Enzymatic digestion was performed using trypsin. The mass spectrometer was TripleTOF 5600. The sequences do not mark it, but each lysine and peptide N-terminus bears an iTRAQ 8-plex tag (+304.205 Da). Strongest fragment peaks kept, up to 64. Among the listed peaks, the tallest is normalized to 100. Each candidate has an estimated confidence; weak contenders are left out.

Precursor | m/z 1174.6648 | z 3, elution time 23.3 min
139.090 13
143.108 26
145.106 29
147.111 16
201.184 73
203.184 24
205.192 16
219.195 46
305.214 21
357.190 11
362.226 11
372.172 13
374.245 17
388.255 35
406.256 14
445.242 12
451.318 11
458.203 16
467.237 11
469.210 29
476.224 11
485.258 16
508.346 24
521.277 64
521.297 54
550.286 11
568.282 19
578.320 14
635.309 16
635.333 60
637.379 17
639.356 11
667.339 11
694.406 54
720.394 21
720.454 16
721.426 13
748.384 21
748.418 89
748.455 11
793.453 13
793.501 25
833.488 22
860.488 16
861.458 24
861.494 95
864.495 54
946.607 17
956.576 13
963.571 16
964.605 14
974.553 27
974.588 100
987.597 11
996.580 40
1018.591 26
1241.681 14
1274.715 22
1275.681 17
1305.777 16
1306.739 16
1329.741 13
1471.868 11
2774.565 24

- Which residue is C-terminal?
  Lysine, i.e. K.

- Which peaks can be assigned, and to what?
  305.21 → cleaved tag
406.26 → b1
451.32 → y1
508.35 → y2
521.30 → b2
578.32 → b3
635.33 → b4
637.38 → y3
694.41 → y4
748.42 → b5
861.49 → b6
864.50 → y6
956.58 → b7-H2O
963.57 → y7
974.59 → b7
987.60 → b14-H2O++
996.58 → b14++
1241.68 → b10-H2O
1274.72 → y20++
1329.74 → b21++
2774.57 → y22

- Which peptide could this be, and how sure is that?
  1. TDGGILLPSTAQTKPQGGEVVAVGEGK [secure, 99%]

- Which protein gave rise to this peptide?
  20 kDa chaperonin, chloroplastic (Ahy_A03g010753, A0A445DND4), residues 1019 to 1045; number of other genes with the same peptide: 1.